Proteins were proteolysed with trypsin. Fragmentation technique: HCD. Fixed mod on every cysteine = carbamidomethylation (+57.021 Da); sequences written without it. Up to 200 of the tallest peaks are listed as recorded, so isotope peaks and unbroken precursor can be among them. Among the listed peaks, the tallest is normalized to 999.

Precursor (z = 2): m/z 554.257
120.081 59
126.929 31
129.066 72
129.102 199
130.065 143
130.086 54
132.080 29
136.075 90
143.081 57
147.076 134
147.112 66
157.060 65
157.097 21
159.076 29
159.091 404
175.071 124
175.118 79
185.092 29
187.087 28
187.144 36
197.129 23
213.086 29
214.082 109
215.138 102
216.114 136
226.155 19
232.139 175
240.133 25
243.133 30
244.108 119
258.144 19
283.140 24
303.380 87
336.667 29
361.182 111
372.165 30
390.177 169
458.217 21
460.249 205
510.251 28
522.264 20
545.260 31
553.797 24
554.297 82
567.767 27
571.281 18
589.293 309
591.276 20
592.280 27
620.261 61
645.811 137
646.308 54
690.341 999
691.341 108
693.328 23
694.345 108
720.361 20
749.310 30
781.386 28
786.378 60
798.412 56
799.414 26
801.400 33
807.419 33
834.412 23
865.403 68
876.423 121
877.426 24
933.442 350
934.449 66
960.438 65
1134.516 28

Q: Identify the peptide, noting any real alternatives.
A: SSGWTEVEGR
P(correct): 0.99

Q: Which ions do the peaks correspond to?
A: 175.118 is y1, 232.139 is y2, 361.182 is y3, 460.249 is y4, 589.293 is y5, 690.341 is y6, 876.423 is y7, 933.442 is y8, 175.071 is b2, 571.281 is y5-H2O, 336.667 is y6-H2O 2+, 458.217 is y8-H2O 2+, 157.060 is b2-H2O, 214.082 is b3-H2O, 147.076 is a2, 216.114 is int(GW-CO), 244.108 is int(GW), 159.091 is imm W, 691.341 is y6 isotope, 877.426 is y7 isotope, 934.449 is y8 isotope

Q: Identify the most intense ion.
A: The ion y6 gives the peak at m/z 690.341; it corresponds to the last 6 residues (TEVEGR), charge 1+.

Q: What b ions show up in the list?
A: b2.

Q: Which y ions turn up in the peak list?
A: y1, y2, y3, y4, y5, y6, y7 and y8.